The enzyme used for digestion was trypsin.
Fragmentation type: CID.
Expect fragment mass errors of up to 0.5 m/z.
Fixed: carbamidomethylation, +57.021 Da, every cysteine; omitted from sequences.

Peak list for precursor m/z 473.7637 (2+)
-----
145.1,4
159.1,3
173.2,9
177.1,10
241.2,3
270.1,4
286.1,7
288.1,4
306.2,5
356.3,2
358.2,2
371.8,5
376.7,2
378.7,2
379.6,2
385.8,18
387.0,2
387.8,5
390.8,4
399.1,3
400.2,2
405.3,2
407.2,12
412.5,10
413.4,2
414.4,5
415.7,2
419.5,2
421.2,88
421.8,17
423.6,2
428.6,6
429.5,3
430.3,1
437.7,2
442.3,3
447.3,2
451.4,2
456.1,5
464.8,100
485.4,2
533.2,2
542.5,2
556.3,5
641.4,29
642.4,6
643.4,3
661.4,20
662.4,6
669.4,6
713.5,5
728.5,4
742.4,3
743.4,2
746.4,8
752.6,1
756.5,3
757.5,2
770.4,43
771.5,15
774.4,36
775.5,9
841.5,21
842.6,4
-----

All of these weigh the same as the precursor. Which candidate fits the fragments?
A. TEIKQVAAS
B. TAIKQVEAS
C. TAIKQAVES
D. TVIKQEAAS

B, i.e. TAIKQVEAS.

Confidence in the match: near certain, 99%
Peak annotations:
m/z 464.8: parent-H2O++
m/z 421.2: b8++
m/z 770.4: b7+
m/z 774.4: y7+
m/z 641.4: b6+
m/z 841.5: b8+
m/z 661.4: y6+
m/z 385.8: b7++
m/z 771.5: b7+ isotope
m/z 177.1: y2+
m/z 173.2: b2+
m/z 775.5: y7+ isotope
m/z 286.1: b3+
m/z 662.4: y6+ isotope
m/z 642.4: b6+ isotope
m/z 387.8: y7++
m/z 306.2: y3+
m/z 145.1: a2+
m/z 288.1: y3-H2O+
m/z 842.6: b8+ isotope
m/z 159.1: y2-H2O+
m/z 742.4: a7+
m/z 756.5: y7-H2O+
m/z 533.2: y5+